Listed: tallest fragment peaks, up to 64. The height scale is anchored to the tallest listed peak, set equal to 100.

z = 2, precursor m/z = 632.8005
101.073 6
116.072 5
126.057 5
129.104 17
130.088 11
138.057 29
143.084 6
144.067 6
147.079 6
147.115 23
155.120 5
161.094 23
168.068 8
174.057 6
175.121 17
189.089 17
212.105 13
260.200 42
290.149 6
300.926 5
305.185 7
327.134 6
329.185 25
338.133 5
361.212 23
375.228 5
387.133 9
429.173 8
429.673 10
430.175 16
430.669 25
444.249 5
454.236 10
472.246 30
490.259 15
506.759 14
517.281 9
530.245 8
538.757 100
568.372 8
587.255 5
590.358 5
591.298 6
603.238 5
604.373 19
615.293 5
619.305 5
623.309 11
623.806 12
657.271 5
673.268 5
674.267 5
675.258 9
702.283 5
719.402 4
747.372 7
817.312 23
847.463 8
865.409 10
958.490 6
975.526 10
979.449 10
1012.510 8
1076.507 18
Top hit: TSPNDM[+15.9949]IDDIK (high)
Precursor error: +16.7 ppm
Explained intensity: 46%
Order not fixed by the main ion series: T1-S2, D5-I7
What each peak is:
* 129.104 = y1-H2O
* 130.088 = y1-NH3
* 147.115 = y1
* 161.094 = a2
* 189.089 = b2
* 260.200 = y2
* 327.134 = internal-PND
* 375.228 = y3
* 472.246 = y4-H2O
* 490.259 = y4
* 506.759 = y9-CH4SO 2+
* 530.245 = y9-NH3 2+
* 538.757 = y9 2+
* 587.255 = internal-PNDM[+15.9949]I
* 702.283 = internal-PNDM[+15.9949]ID
* 865.409 = y7
* 979.449 = y8
* 1012.510 = y9-CH4SO
* 1076.507 = y9

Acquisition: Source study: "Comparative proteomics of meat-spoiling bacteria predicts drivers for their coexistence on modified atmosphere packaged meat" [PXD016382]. Sample details: material: bacterial cells; medium: meat simulation medium; time: exponential growth phase. The protease used was trypsin. Fragment spectra were generated by HCD and measured on Q Exactive HF-X.